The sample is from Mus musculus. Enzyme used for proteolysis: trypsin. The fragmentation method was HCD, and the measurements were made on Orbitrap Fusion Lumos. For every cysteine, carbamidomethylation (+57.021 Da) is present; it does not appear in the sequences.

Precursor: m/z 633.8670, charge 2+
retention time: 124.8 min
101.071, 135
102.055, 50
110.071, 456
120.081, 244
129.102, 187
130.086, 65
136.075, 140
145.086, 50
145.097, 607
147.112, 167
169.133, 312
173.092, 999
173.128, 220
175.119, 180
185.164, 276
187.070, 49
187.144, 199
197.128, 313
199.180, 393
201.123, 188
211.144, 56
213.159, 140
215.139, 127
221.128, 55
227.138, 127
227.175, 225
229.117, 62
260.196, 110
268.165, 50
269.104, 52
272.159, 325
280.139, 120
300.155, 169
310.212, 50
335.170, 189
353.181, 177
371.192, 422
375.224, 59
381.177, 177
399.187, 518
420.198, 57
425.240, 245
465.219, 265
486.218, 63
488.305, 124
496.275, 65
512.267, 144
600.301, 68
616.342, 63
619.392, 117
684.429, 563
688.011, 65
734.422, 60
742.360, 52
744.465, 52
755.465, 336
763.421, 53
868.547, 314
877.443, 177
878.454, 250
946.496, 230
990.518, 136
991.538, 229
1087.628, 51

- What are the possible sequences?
  1. [-17.0265]-QSTVLAPVIDLK (confident, 99%)

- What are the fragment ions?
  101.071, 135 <immonium Q>
102.055, 50 <?>
110.071, 456 <?>
120.081, 244 <?>
129.102, 187 <y1-H2O>
130.086, 65 <y1-NH3>
136.075, 140 <?>
145.086, 50 <?>
145.097, 607 <?>
147.112, 167 <y1>
169.133, 312 <?>
173.092, 999 <?>
173.128, 220 <?>
175.119, 180 <?>
185.164, 276 <?>
187.070, 49 <?>
187.144, 199 <?>
197.128, 313 <?>
199.180, 393 <?>
201.123, 188 <?>
211.144, 56 <?>
213.159, 140 <?>
215.139, 127 <?>
221.128, 55 <?>
227.138, 127 <?>
227.175, 225 <?>
229.117, 62 <?>
260.196, 110 <y2>
268.165, 50 <int. APV>
269.104, 52 <?>
272.159, 325 <?>
280.139, 120 <?>
300.155, 169 <?>
310.212, 50 <int. PVI>
335.170, 189 <?>
353.181, 177 <?>
371.192, 422 <a4>
375.224, 59 <y3>
381.177, 177 <b4-H2O>
399.187, 518 <b4>
420.198, 57 <?>
425.240, 245 <int. PVID>
465.219, 265 <?>
486.218, 63 <?>
488.305, 124 <y4>
496.275, 65 <?>
512.267, 144 <b5>
600.301, 68 <?>
616.342, 63 <?>
619.392, 117 <?>
684.429, 563 <y6>
688.011, 65 <?>
734.422, 60 <?>
742.360, 52 <?>
744.465, 52 <?>
755.465, 336 <y7>
763.421, 53 <?>
868.547, 314 <y8>
877.443, 177 <?>
878.454, 250 <?>
946.496, 230 <?>
990.518, 136 <b10-NH3>
991.538, 229 <?>
1087.628, 51 <?>